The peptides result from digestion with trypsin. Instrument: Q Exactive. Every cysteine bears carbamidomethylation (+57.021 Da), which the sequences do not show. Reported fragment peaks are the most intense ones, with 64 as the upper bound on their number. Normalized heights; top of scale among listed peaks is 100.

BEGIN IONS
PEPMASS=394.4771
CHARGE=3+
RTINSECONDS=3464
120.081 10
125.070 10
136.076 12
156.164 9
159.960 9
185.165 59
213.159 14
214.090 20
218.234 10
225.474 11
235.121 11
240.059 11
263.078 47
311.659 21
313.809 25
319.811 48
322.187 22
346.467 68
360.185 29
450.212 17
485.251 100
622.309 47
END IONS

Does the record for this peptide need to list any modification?
Yes, the peptide has phosphorylation on S1 and phosphorylation on S3.

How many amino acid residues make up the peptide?
8 amino acid residues.

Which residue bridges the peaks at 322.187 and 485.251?
The gap comes to 163.064. The residue that fits is tyrosine (Y), residue mass 163.063.

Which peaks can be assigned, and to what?
y2 +FR (322.19); y3 +Y (485.25); y4 +H (622.31); y4++ (311.66); y5++ +P (360.19); imm F (120.08); imm Y (136.08)

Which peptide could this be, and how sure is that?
{"S(ph)QS(ph)PHYFR": "high, 99%"}

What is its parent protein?
G patch domain-containing protein 8 (GPATCH8, Q9UKJ3), residues 1033 to 1040.